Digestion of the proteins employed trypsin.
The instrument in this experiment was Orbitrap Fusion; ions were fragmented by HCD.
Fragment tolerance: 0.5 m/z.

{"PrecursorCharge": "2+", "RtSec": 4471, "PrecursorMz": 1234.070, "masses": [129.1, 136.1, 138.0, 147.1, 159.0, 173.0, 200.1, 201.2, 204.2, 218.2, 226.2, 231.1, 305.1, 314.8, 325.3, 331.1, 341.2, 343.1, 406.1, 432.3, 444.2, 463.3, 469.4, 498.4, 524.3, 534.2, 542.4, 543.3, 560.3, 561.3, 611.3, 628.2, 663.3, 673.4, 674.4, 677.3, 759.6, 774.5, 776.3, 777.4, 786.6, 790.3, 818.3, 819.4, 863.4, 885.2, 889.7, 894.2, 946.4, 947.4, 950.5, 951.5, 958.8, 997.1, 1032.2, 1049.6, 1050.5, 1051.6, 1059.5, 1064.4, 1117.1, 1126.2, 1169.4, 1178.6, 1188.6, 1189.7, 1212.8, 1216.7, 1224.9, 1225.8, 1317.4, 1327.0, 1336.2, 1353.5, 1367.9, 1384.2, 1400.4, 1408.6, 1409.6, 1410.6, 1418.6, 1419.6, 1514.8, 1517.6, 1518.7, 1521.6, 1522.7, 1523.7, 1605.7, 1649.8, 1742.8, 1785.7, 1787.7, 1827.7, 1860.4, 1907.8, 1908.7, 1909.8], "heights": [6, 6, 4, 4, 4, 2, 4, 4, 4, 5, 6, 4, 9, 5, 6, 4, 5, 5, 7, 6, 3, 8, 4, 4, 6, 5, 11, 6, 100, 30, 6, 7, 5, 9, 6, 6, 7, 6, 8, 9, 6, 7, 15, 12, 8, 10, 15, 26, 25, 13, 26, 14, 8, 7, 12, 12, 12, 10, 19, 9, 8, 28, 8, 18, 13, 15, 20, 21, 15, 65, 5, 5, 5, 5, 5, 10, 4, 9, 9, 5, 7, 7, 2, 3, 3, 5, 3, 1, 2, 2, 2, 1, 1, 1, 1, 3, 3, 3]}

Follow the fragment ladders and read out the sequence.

Charge 2+ and m/z 1234.070 put the neutral mass of the precursor at 2466.125 Da.

For the y series, read from the C-terminus and start from water plus a proton (19.018):
y1 147.1: +128.1 = K/Q
y2 218.2: +71.1 = A
y3 305.1: +86.9 = S
y4 406.1: +101.0 = T
y5 463.3: +57.2 = G
y6 560.3: +97.0 = P
y7 673.4: +113.1 = L/I
y8 776.3: +102.9 = C
y9 863.4: +87.1 = S
y10 950.5: +87.1 = S
y11 1049.6: +99.1 = V
y12 1178.6: +129.0 = E
y14 1408.6: +230.0 = possibly D + D, or E + T, or M + V
y16 1649.8: +241.2 = possibly K/Q + L/I
The whole peptide (MH+) lies 817.3 above the last y ion, matching a gap, left open

b ions: N-terminus first, starting mass one proton (1.007):
b? 818.3: +817.3 = a gap, left open
b? 946.4: +128.1 = K/Q
b? 1059.5: +113.1 = L/I
b? 1188.6: +129.1 = E
b? 1418.6: +230.0 = possibly D + D, or E + T, or M + V
b? 1517.6: +99.0 = V
b? 1907.8: +390.2 = a gap, left open

The complement of y 1178.6 lies 100.9 from b 1188.6: T

These singly charged ions give only part of the sequence: <gap 817.3>(K/Q)LETEVSSCLPGTSA(K/Q). L stands for leucine or isoleucine, which have the same mass.

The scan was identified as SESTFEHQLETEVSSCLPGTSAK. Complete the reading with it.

817.3 = SESTFEH (calculated 817.324)
Peptide mass: 2466.122 Da (calculated).

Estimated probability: 99%
Ions assigned: [(147.1, "y1"), (218.2, "y2"), (305.1, "y3"), (406.1, "y4"), (463.3, "y5"), (560.3, "y6"), (673.4, "y7"), (776.3, "y8"), (863.4, "y9"), (950.5, "y10"), (1049.6, "y11"), (1178.6, "y12"), (1408.6, "y14"), (1649.8, "y16"), (894.2, "y17 2+"), (1032.2, "y19 2+"), (1126.2, "y21 2+"), (818.3, "b7"), (946.4, "b8"), (1059.5, "b9"), (1188.6, "b10"), (1418.6, "b12"), (1517.6, "b13"), (1907.8, "b17"), (129.1, "y1-H2O"), (201.2, "y2-NH3"), (542.4, "y6-H2O"), (885.2, "y17-H2O 2+"), (534.2, "b5-H2O"), (663.3, "b6-H2O"), (524.3, "a5"), (1224.9, "precursor-H2O 2+"), (561.3, "y6 13C"), (947.4, "b8 13C"), (951.5, "y10 13C"), (1409.6, "y14 13C"), (1419.6, "b12 13C"), (1908.7, "b17 13C")]